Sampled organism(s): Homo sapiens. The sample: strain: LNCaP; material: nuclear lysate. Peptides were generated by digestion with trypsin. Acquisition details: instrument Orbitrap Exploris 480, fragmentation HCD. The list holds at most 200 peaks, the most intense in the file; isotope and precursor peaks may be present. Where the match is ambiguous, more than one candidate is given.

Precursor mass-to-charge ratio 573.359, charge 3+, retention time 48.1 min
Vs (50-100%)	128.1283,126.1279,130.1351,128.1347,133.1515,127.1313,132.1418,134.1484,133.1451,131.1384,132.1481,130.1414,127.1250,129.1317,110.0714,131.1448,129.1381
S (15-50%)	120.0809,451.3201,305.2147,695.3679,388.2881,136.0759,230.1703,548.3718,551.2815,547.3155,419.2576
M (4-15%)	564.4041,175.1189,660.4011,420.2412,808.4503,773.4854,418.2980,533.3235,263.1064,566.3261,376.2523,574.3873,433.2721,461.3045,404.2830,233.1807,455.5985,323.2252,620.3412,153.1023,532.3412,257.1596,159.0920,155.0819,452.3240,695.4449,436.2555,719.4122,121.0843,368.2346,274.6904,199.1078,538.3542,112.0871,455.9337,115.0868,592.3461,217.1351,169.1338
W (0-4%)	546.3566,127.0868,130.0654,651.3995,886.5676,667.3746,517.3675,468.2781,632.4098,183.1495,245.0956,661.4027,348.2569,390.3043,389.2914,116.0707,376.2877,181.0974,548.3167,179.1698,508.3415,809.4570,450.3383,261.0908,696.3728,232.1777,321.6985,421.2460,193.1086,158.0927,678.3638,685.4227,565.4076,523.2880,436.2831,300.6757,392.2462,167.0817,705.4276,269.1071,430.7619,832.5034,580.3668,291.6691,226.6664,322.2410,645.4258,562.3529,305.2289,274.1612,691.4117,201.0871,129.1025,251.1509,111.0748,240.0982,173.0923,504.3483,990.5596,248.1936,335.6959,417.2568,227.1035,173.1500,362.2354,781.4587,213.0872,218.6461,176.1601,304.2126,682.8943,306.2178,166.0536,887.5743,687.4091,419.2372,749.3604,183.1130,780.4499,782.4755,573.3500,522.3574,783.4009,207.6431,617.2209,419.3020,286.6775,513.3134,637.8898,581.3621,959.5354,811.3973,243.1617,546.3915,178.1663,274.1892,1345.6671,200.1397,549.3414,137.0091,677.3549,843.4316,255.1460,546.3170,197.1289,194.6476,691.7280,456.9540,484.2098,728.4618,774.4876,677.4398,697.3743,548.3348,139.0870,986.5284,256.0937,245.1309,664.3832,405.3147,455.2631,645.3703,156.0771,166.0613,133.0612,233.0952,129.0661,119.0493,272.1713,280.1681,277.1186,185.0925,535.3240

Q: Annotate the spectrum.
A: 128.1283 reporter | 126.1279 reporter | 130.1351 reporter | 128.1347 reporter | 133.1515 reporter | 127.1313 reporter | 132.1418 reporter | 134.1484 reporter | 133.1451 reporter | 131.1384 reporter | 132.1481 reporter | 130.1414 reporter | 127.1250 reporter | 129.1317 reporter | 110.0714 immonium H | 131.1448 reporter | 129.1381 reporter | 451.3201 y1 | 305.2147 whole tag | 547.3155 b2 | 419.2576 b1 | 564.4041 y2 | 660.4011 b3 | 773.4854 b4 | 452.3240 y1 13C | 695.4449 y3 | 886.5676 b5 | 632.4098 a3 | 661.4027 b3 13C | 548.3167 b2 13C | 565.4076 y2 13C | 832.5034 y4 | 111.0748 immonium H 13C | 306.2178 whole tag 13C | 887.5743 b5 13C | 546.3915 y2-H2O | 274.1892 y2-NH3^2 | 774.4876 b4 13C

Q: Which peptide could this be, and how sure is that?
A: (+304.21)-NQLIIHMLK(+304.21)
Estimated probability: 99%
Next best: none in contention

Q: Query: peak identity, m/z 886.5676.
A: Assignment for m/z 886.5676: b5, i.e. the first 5 residues (NQLII), charge 1+.

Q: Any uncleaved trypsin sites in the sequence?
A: No missed sites.